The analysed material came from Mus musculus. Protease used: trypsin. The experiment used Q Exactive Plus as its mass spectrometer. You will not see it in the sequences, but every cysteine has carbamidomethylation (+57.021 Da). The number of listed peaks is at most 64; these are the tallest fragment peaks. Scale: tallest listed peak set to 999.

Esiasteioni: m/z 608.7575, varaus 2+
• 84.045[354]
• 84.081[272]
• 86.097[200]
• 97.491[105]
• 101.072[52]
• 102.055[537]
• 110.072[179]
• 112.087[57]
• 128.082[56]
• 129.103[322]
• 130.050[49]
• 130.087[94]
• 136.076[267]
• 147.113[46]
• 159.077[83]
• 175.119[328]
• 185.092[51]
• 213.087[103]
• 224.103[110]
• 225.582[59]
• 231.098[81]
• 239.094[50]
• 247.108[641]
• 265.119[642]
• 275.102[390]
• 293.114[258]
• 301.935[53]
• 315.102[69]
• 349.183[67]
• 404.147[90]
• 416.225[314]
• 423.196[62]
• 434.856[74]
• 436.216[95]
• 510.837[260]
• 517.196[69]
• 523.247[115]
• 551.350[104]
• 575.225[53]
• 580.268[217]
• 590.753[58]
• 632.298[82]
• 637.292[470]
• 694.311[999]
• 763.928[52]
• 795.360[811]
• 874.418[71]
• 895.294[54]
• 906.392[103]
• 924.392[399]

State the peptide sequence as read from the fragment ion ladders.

For precursor m/z 608.7575 and charge 2+: neutral mass 1215.500 Da.

For the y series, read from the C-terminus and start from water plus a proton (19.018):
y1 175.119: +156.101 = R
y3 349.183: +174.064 = maybe S + S
y4 436.216: +87.033 = S
y5 523.247: +87.031 = S
y6 580.268: +57.021 = G
y7 637.292: +57.024 = G
y8 694.311: +57.019 = G
y9 795.360: +101.049 = T
Interval from the last y ion to the full peptide (MH+): 421.15 = residues left unassigned

That gives [gap 421.15]TGGGSS[gap 174.064]R; these steps do not settle the rest.

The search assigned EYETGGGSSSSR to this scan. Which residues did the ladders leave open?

Gap 421.15 -> EYE (421.149)
Gap 174.064 -> SS (174.064)
Its calculated mass is 1215.500 Da, and the precursor gives 1215.500.

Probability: 0.99
Ions assigned: 694.311: y8, 795.360: y9, 265.119: a2, 102.055: a1, 637.292: y7, 275.102: b2-H2O, 84.045: Imm-E-H2O, 175.119: y1, 136.076: Imm-Y, 293.114: b2, 580.268: y6, 523.247: y5, 906.392: y10-H2O, 213.087: int. ET-H2O, 436.216: y4, 404.147: b3-H2O, 159.077: int. TG, 231.098: int. ET, 349.183: y3, 112.087: Imm-R-NH3